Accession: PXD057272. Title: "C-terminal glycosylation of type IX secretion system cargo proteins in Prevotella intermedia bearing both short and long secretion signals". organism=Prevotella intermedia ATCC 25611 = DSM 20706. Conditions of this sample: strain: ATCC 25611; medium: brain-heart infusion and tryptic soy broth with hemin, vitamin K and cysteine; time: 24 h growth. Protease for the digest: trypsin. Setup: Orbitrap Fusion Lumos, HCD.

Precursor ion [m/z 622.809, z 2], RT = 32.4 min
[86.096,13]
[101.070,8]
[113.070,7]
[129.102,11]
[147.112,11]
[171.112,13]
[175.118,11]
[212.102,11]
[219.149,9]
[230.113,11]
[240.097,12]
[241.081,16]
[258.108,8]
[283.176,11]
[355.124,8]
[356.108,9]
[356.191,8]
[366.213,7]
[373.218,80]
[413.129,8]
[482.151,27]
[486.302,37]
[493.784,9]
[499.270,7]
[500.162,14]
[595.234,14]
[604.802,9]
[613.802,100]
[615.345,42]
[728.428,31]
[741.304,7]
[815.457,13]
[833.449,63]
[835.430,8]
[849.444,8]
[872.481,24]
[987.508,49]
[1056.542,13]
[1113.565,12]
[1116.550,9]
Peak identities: {"y1 +R": 175.118, "y3 +PT": 373.218, "y4 +I": 486.302, "y5 +E": 615.345, "y6 +L": 728.428, "y7 +S": 815.457, "y8 +G": 872.481, "y9 +D": 987.508, "y10 +E": 1116.550, "b2 +QE": 258.108, "y3-NH3": 356.191, "b2-H2O": 240.097, "b2-NH3": 241.081, "b3-H2O": 355.124, "b3-NH3": 356.108, "b4-NH3": 413.129, "b5-NH3": 500.162, "b7-H2O": 741.304, "a1": 101.070, "a2": 230.113, "precursor-H2O^2+": 613.802, "Imm-L/I": 86.096}
Peptide: QEDGSLEIPTR [99%]
Mods: none | Formula: C51H85N15O21 | Monoisotopic mass: 1243.6044 Da | Share of listed intensity explained: 67% | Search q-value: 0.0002 | Neutral mass: 1243.603 Da | Residues whose order the peaks leave open: P9-T10